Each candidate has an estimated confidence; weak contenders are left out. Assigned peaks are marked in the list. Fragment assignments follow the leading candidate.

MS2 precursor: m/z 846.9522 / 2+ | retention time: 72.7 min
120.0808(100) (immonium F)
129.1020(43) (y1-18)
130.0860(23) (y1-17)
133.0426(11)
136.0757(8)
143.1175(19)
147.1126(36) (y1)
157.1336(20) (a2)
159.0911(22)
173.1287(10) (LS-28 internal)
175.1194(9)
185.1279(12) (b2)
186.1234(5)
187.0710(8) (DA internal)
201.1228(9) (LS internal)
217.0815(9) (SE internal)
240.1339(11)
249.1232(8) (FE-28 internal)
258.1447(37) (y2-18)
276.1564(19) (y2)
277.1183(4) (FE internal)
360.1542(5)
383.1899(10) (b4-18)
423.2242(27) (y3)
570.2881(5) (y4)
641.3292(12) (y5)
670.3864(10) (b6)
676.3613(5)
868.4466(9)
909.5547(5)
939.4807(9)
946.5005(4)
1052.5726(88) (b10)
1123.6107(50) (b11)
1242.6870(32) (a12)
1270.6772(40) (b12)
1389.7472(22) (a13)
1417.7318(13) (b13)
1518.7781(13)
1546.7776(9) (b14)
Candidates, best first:
1. ALSELRAPVDAFFEK, 0.99
Elemental formula: C78H121N19O23
Bonds covered: 7 of 14
Residues the ladder does not order: A1-L2, S3-R6, A7-D10

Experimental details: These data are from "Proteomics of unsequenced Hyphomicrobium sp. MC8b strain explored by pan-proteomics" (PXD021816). Biological source: Hyphomicrobium sp. MC8b. Experimental condition: strain: MC8b; material: cells; medium: mineral minimal medium; time: exponential phase; genome: PRJEB40967. Protease for the digest: trypsin. Acquired on Q Exactive HF.